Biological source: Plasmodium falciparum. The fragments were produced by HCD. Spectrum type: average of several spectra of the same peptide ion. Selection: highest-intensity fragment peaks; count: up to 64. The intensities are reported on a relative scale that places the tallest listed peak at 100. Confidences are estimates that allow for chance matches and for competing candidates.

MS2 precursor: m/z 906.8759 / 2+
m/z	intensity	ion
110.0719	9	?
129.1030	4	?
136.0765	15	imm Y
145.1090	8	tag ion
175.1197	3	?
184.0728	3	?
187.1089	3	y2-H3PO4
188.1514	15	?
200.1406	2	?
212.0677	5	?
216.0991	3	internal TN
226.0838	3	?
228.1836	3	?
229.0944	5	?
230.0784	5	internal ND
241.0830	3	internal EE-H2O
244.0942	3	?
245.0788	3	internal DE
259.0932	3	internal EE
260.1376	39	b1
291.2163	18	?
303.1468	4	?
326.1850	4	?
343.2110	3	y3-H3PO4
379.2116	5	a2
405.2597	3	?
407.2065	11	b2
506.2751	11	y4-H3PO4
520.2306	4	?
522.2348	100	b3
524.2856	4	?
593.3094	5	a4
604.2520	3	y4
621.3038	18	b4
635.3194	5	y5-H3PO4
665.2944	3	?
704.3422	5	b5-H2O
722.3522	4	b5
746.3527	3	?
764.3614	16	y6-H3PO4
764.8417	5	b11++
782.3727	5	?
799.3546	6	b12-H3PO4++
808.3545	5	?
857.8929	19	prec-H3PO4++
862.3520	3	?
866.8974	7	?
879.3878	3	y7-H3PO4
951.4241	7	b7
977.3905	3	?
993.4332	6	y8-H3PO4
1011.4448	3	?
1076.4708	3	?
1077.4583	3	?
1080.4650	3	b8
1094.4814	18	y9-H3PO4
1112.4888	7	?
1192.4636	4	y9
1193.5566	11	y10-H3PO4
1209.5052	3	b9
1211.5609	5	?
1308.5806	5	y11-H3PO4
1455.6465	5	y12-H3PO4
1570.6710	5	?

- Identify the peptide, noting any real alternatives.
  (+144.10)-DFDVTNDEEYRS(+79.97)V (prob. 0.99)

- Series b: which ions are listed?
  b1, b2, b3, b4, b5, b7, b8, b9 and b11.

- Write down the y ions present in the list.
  y4 and y9.

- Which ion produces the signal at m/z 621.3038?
  m/z 621.3038 represents b4, namely the first 4 residues (DFDV), charge 1+.